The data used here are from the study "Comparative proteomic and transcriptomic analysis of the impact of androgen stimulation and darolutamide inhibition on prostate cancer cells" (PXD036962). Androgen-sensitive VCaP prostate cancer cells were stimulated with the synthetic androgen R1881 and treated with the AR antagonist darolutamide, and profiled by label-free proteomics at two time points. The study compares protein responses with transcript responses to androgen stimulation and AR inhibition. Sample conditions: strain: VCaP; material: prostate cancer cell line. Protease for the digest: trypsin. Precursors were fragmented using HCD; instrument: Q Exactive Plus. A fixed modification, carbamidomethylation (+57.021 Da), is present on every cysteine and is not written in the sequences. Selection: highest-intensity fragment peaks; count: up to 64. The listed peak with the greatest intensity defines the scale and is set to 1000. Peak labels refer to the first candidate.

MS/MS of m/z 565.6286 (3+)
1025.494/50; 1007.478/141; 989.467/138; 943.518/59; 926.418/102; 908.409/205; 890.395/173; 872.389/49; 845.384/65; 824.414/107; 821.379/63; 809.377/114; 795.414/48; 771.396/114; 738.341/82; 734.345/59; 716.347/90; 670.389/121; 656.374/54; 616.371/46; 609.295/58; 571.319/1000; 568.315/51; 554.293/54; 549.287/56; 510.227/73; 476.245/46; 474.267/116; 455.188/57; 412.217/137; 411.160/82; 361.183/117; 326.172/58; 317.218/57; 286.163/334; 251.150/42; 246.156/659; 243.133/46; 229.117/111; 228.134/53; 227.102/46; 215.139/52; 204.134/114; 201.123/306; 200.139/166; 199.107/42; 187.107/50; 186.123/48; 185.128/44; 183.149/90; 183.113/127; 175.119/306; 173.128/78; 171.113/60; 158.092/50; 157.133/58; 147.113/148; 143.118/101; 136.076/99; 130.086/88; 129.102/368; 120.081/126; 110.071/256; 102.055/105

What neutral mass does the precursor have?
Mass (neutral) 1693.864 Da, computed as (m/z − 1.00728) × 3.

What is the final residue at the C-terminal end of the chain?
The residue is arginine (R).

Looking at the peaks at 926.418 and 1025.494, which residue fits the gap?
The gap amounts to 99.076; the matching residue is valine (V) at residue mass 99.068.

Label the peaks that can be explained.
| m/z | ion |
|---|---|
| 175.12 | y1 |
| 246.16 | y2 |
| 361.18 | y3 |
| 474.27 | y4 |
| 571.32 | y5 |
| 286.16 | y5^2 |
| 670.39 | y6 |
| 943.52 | y9 |
| 229.12 | b2 |
| 926.42 | b9 |
| 1025.49 | b10 |
| 158.09 | y1-17 |
| 554.29 | y5-17 |
| 734.35 | b7-18 |
| 821.38 | b8-18 |
| 908.41 | b9-18 |
| 1007.48 | b10-18 |
| 102.06 | a1 |
| 201.12 | a2 |
| 157.13 | int LA-28 |
| 185.13 | int LA |
| 187.11 | int SV |
| 326.17 | int PLD |
| 411.16 | int ASHD |
| 110.07 | immonium H |

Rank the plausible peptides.
  EVLASHDSSVVPLDAR - very strong, 99%

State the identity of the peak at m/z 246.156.
m/z 246.156 is due to y2, that is, the last 2 residues (AR), charge 1+.

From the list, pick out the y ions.
y1, y2, y3, y4, y5, y6 and y9.

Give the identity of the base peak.
m/z: 571.319 | Ion: y5 | Description: the last 5 residues (PLDAR), charge 1+

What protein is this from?
Conserved oligomeric Golgi complex subunit 6 (COG6, Q9Y2V7), residues 451 to 466.